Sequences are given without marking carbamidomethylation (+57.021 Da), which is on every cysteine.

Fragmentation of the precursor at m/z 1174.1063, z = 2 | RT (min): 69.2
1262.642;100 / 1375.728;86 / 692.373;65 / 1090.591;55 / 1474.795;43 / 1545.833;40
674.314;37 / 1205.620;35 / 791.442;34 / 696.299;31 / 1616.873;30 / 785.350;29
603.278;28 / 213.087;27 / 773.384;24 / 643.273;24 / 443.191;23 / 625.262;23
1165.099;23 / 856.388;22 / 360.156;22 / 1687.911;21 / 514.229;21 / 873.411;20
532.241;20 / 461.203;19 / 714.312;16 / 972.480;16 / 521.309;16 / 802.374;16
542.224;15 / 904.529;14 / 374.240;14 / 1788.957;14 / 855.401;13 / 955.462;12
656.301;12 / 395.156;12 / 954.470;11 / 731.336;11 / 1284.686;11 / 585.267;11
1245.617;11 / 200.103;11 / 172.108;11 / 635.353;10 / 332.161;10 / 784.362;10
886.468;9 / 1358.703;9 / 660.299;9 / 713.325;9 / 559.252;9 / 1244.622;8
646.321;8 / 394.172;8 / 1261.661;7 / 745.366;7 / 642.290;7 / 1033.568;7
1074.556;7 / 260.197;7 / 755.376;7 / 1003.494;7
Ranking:
* QAPDFTAAAVLGN(+0.98)GEIVGNFNLK, 99%
Mods: deamidation on N13 | Calculated mass: 2346.1856 Da | Mass error: +5.3 ppm | Intensity explained: 82% | Cleavages seen: 18 of 22 | Organism: Photorhabdus laumondii | Stretches of unproven order: Q1-A2, P3-F5, L22-K23
Peak identities: 260.197 y2 | 374.240 y3 | 521.309 y4 | 635.353 y5 | 692.373 y6 | 791.442 y7 | 904.529 y8 | 1033.568 y9 | 1090.591 y10 | 1205.620 y11 | 1262.642 y12 | 1375.728 y13 | 1474.795 y14 | 1545.833 y15 | 1616.873 y16 | 1687.911 y17 | 1788.957 y18 | 1074.556 y21++ | 200.103 b2 | 559.252 b5 | 660.299 b6 | 731.336 b7 | 802.374 b8 | 873.411 b9 | 972.480 b10 | 1244.622 y12-H2O | 1245.617 y12-NH3 | 1358.703 y13-NH3 | 886.468 y18-NH3++ | 394.172 b4-H2O | 395.156 b4-NH3 | 542.224 b5-NH3 | 642.290 b6-H2O | 643.273 b6-NH3 | 713.325 b7-H2O | 714.312 b7-NH3 | 784.362 b8-H2O | 785.350 b8-NH3 | 855.401 b9-H2O | 856.388 b9-NH3 | 954.470 b10-H2O | 955.462 b10-NH3 | 172.108 a2 | 1165.099 precursor-H2O++ | 213.087 PD internal | 360.156 PDF internal | 461.203 PDFT internal | 532.241 PDFTA internal | 603.278 PDFTAA internal

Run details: The sample is from Photorhabdus laumondii. The digestion used trypsin. MS instrument: Q Exactive.